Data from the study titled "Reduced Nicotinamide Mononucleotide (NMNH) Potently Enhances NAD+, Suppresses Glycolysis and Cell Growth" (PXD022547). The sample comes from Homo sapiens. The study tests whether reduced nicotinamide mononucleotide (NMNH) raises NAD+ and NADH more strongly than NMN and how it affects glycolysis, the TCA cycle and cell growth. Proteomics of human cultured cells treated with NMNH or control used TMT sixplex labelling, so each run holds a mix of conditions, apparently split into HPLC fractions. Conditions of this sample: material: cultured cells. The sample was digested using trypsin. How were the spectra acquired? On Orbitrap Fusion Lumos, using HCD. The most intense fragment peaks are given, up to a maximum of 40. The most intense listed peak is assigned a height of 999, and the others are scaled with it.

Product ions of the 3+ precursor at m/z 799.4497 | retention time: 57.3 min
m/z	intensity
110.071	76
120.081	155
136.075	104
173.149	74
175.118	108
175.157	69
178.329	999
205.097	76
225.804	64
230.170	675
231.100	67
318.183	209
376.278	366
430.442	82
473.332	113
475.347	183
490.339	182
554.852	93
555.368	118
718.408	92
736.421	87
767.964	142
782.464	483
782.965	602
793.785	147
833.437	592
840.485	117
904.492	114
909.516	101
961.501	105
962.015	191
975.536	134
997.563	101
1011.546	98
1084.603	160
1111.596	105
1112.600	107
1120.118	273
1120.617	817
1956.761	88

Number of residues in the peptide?
16 residues.

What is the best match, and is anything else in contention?
FGIIMRDPQTEEFK(+229.16)VK(+229.16) (99%)

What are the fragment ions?
y1 at 376.278, y2 at 475.347, y4²⁺ at 490.339, y9²⁺ at 782.464, b2 at 205.097, b3 at 318.183, b6 at 718.408, b7 at 833.437, b14²⁺ at 961.501, y11-NH3²⁺ at 909.516, parent-NH3³⁺ at 793.785, imm(F) at 120.081, intact tag at 230.170, y9²⁺ isotope at 782.965

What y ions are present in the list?
y1, y2, y4 and y9.

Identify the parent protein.
17S U2 SnRNP complex component HTATSF1 (HTATSF1, O43719), residues 156 to 171.

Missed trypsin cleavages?
The count is 2, after R6 and K14.